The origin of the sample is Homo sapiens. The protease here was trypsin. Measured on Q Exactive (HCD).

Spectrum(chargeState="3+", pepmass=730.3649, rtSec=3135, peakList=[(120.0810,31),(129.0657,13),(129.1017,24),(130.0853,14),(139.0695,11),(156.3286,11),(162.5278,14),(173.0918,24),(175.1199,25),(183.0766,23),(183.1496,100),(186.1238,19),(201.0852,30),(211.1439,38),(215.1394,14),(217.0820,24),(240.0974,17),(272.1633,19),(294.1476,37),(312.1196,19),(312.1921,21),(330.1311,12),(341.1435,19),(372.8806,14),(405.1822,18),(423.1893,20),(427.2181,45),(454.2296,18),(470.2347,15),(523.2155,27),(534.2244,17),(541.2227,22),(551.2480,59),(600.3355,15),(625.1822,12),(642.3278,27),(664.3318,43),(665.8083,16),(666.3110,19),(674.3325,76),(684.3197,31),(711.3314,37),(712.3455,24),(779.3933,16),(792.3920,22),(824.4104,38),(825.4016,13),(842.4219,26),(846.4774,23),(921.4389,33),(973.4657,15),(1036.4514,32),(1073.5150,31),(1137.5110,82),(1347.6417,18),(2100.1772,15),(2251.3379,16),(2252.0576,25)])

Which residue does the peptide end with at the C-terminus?
K, lysine.

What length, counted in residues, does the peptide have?
A total of 19 residues.

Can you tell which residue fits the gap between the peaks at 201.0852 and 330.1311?
The step is 129.0459; glutamate (E) has residue mass 129.0426 and matches it.

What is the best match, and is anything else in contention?
EAEQTLGLPITDEQIQEM(+15.99)K (99%)

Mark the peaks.
129.1017	y1-H2O
130.0853	y1-NH3
173.0918	a2
183.0766	b2-H2O
183.1496	internal-LP-CO
201.0852	b2
211.1439	internal-LP
215.1394	internal-TL
217.0820	internal-TD
294.1476	y2
312.1196	b3-H2O
312.1921	internal-PIT
330.1311	b3
405.1822	y3-H2O
423.1893	y3
427.2181	internal-PITD
534.2244	y4-NH3
541.2227	b5-H2O
551.2480	y4
600.3355	y5-CH4SO
642.3278	y11-CH4SO^2+
664.3318	y5
665.8083	y11-NH3^2+
666.3110	y11-NH3^2+ 13C
674.3325	y11^2+
684.3197	internal-PITDEQ
711.3314	b7-H2O
792.3920	y6
824.4104	b8-H2O
825.4016	b8-NH3
842.4219	b8
921.4389	y7
1036.4514	y8
1073.5150	y9-CH4SO
1137.5110	y9
1347.6417	y11

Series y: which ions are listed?
y2, y3, y4, y5, y6, y7, y8, y9 and y11.

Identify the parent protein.
Adenylosuccinate lyase (ADSL, P30566), residues 48 to 66.

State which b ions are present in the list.
b2, b3 and b8.